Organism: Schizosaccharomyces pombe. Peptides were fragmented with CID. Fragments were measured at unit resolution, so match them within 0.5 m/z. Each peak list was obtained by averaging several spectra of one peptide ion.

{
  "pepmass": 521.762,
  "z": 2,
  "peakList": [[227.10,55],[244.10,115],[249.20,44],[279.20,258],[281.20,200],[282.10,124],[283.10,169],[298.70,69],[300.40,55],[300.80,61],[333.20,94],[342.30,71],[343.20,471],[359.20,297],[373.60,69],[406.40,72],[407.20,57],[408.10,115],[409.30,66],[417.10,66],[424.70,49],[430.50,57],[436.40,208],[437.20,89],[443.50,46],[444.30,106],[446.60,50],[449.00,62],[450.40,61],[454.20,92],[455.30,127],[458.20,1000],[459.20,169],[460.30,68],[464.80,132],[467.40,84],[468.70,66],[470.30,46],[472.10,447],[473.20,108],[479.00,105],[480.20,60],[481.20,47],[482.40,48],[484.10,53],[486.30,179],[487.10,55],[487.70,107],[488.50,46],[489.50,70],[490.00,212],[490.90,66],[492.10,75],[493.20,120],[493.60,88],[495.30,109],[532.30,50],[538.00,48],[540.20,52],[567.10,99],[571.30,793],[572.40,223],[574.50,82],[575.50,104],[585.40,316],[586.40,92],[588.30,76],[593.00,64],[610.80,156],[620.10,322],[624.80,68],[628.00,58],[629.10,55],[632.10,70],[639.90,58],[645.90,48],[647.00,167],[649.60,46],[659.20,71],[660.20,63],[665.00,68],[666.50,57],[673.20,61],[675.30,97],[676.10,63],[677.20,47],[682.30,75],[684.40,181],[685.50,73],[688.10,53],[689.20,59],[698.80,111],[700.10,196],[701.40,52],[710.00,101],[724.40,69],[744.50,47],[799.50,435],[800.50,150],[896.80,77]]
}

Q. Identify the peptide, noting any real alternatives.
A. DQDLLDPAR - 99%

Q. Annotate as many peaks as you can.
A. 343.20 y3 +PAR, 458.20 y4 +D, 571.30 y5 +L, 684.40 y6 +L, 799.50 y7 +D, 244.10 b2 +DQ, 359.20 b3 +D, 472.10 b4 +L, 585.40 b5 +L, 227.10 b2-NH3, 454.20 b4-H2O, 682.30 b6-H2O, 459.20 y4 13C, 473.20 b4 13C, 572.40 y5 13C, 586.40 b5 13C, 685.50 y6 13C, 800.50 y7 13C